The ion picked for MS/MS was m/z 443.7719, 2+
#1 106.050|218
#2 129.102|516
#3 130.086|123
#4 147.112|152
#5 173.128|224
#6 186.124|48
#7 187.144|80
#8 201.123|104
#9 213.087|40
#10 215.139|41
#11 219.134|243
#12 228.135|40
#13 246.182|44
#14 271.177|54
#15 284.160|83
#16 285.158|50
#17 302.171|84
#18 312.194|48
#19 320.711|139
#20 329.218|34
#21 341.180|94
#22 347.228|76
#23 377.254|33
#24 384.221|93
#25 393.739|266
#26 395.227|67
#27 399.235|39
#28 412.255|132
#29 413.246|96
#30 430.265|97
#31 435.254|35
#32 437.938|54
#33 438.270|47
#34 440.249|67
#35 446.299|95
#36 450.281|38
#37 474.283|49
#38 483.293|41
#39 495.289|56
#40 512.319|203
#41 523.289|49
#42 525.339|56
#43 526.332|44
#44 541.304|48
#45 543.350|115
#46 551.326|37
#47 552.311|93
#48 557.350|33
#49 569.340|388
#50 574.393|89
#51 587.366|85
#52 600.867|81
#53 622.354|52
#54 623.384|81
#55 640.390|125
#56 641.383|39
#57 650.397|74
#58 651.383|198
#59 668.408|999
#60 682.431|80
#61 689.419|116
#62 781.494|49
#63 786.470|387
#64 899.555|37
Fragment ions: 106.050 y1 | 219.134 y2 | 399.235 b4 | 512.319 b5 | 569.340 b6 | 668.408 b7 | 781.494 b8 | 201.123 y2-H2O | 495.289 b5-NH3 | 551.326 b6-H2O | 552.311 b6-NH3 | 650.397 b7-H2O | 651.383 b7-NH3 | 129.102 a2 | 435.254 parent-NH3++ | 186.124 int GK | 228.135 int NL | 285.158 int NLG | 384.221 int NLGV
Potential peptides:
#1 VGKNLGVIS: 99%
Chemical formula: C39H71N11O12; Monoisotopic mass: 885.5284 Da; Precursor error: +1.0 ppm; Bond coverage: 5 of 8; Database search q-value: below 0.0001; Source protein: 2-amino-3-ketobutyrate coenzyme A ligase (kbl, B2ULD3); Protein positions: 391-399; Organism: Akkermansia muciniphila; Order taken from the database: V1-N4
Probable co-eluting peptide: KSITLPDKVTVK, 3+, precursor 443.61. Ions: 147.112 y1 | 246.182 y2 | 329.218 b3 | 347.228 y3 | 430.265 b4 | 446.299 y4 | 543.350 b5 | 574.393 y5 | 689.419 y6 | 786.470 y7 | 899.555 y8

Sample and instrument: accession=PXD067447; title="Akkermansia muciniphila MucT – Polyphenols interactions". The sample material stems from Akkermansia muciniphila ATCC BAA-835. Sample conditions: strain: MucT (ATCC BAA-835); material: cells; medium: basal medium; treatment: vehicle control; time: 21 h. Protein cleavage by trypsin. Instrument: Orbitrap Exploris 480; fragmentation: HCD.